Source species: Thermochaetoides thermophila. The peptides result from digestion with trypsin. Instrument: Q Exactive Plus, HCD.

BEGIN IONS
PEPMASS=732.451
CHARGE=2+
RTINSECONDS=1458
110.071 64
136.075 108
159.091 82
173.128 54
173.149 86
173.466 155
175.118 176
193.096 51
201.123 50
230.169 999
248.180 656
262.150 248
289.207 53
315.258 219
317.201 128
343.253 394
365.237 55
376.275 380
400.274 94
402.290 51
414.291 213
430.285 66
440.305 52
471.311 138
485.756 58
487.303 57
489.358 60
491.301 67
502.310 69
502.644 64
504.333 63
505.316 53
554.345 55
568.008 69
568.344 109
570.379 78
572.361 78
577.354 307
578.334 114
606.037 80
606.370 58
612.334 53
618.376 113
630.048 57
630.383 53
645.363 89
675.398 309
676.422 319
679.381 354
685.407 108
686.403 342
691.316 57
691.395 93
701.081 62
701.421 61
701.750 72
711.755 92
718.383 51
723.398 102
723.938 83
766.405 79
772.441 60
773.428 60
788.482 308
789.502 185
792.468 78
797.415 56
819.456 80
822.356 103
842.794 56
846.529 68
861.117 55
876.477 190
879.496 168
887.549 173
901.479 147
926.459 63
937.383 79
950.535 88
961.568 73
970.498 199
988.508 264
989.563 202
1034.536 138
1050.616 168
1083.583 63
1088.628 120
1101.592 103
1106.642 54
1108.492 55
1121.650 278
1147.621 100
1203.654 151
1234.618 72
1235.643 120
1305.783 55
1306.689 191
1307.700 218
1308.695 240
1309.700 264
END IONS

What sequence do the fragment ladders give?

A neutral mass of 1462.887 Da follows from the precursor at m/z 732.451 with charge 2+.

We read the y series from the C-terminus, starting from water plus a proton (19.018):
y1 376.275: +357.257 = K(+229.16)
y2 504.333: +128.058 = Q
y3 618.376: +114.043 = N
y4 675.398: +57.022 = G
y5 788.482: +113.084 = L/I
y6 887.549: +99.067 = V
y7 1050.616: +163.067 = Y
y8 1121.650: +71.034 = A
From the final y ion to the whole peptide (MH+): 342.24 = L/I with the terminal +229.16

The b series is read from the N-terminus and starts from a proton (1.007):
b1 343.253: +342.246 = L/I with the terminal +229.16
b2 414.291: +71.038 = A
b3 577.354: +163.063 = Y
b4 676.422: +99.068 = V
b5 789.502: +113.080 = L/I
b6 846.529: +57.027 = G
b8 1088.628: +242.099 = possibly N + Q (order not shown)
Delta mass, final b ion to full peptide (MH+ minus water): 357.26 = K(+229.16)

Match: (tmt)-IAYVLGNQK(tmt), calculated mass 1462.891 Da. Telling L from I takes more than these masses.

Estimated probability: 0.99
Fragment assignments: 136.075: immonium Y, 230.169: cleaved tag, 315.258: a1, 343.253: b1, 376.275: y1, 414.291: b2, 487.303: y2-NH3, 504.333: y2, 577.354: b3, 618.376: y3, 675.398: y4, 676.422: b4, 723.938: p-NH3^2, 788.482: y5, 789.502: b5, 846.529: b6, 887.549: y6, 1050.616: y7, 1088.628: b8, 1121.650: y8